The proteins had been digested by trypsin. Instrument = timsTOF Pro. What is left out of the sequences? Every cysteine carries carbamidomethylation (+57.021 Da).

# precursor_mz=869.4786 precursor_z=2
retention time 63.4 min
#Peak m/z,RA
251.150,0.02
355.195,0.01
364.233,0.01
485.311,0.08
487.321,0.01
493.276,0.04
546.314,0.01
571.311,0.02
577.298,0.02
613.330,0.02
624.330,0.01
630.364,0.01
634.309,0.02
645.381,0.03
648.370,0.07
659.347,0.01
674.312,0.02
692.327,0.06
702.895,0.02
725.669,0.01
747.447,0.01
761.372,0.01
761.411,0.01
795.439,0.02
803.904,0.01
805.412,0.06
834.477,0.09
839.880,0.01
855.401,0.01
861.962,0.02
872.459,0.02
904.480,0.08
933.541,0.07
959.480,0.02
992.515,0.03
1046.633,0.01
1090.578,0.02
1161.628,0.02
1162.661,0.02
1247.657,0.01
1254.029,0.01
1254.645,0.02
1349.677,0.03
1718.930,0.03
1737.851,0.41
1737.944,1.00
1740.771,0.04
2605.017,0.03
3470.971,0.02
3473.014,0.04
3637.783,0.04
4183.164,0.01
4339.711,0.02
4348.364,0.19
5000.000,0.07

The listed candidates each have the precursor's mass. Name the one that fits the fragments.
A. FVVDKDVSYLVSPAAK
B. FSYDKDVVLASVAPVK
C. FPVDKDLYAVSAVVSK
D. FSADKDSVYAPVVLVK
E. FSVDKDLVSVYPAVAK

E
Matched b and y ions: 0 for A, 1 for B, 0 for C, 0 for D and 13 for E.

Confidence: 0.99
What each peak is: y5 at 485.311 | b5 at 577.298 | y12^2+ at 645.381 | y6 at 648.370 | b6-H2O at 674.312 | b6 at 692.327 | y13^2+ at 702.895 | y7 at 747.447 | b7 at 805.412 | y8 at 834.477 | b8 at 904.480 | y9 at 933.541 | y10 at 1046.633 | b10 at 1090.578 | p at 1737.944